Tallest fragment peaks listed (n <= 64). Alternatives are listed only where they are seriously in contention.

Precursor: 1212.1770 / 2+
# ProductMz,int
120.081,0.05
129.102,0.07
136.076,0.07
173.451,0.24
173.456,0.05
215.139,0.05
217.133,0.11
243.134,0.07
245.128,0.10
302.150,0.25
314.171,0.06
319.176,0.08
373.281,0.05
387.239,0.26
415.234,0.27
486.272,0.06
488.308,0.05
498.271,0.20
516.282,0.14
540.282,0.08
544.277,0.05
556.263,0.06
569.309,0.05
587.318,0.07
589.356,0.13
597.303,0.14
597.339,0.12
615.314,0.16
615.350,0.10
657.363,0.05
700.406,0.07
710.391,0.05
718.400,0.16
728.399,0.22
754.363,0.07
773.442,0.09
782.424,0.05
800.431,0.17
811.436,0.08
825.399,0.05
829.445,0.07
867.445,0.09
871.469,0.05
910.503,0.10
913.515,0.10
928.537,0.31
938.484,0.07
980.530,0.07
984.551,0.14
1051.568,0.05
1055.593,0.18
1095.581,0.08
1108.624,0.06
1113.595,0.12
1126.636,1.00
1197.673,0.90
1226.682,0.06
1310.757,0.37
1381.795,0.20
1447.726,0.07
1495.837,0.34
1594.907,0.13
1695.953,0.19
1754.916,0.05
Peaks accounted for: 120.081: immonium F, 129.102: y1-H2O+, 215.139: a2+, 217.133: internal-PF-CO, 243.134: b2+, 245.128: internal-PF, 302.150: internal-PFG, 314.171: b3+, 373.281: y3+, 415.234: internal-PFGI, 488.308: y4+, 516.282: internal-PFGIT, 540.282: b5-H2O+, 556.263: internal-PIETD, 587.318: a6+, 589.356: y5+, 597.303: b6-H2O+, 615.314: b6+, 615.350: internal-PFGITV, 700.406: a7+, 710.391: b7-H2O+, 718.400: y6+, 728.399: b7+, 811.436: b8-H2O+, 829.445: b8+, 910.503: b9-H2O+, 928.537: y8+, 1055.593: y20++, 1095.581: b11-H2O+, 1108.624: y10-H2O+, 1113.595: b11+, 1126.636: y10+, 1197.673: y11+, 1226.682: b12+, 1310.757: y12+, 1381.795: y13+, 1594.907: y15+, 1695.953: y16+
Rank 1: ELAPFGITVNAIAPTPIETDLIK (confident)
Modified residues: none | Chemical formula: C112H183N25O34 | Error: +1.5 ppm | Bond coverage: 14 of 22 | Protein match: 3-oxoacyl-[acyl-carrier-protein] reductase FabG (fabG2, A0AA86ANZ7) | Location: 159-181 | Order taken from the database: E1-L2, P4-G6, V9-N10, P14-T15, P16-I17, L21-K23

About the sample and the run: The study covers Sulfurospirillum multivorans and Sulfurospirillum cavolei NBRC 109482. The sample: material: cells; extract: crude extract, short SDS gel cleanup. The protein sample was treated with trypsin for digestion. Measured on Orbitrap Fusion (HCD).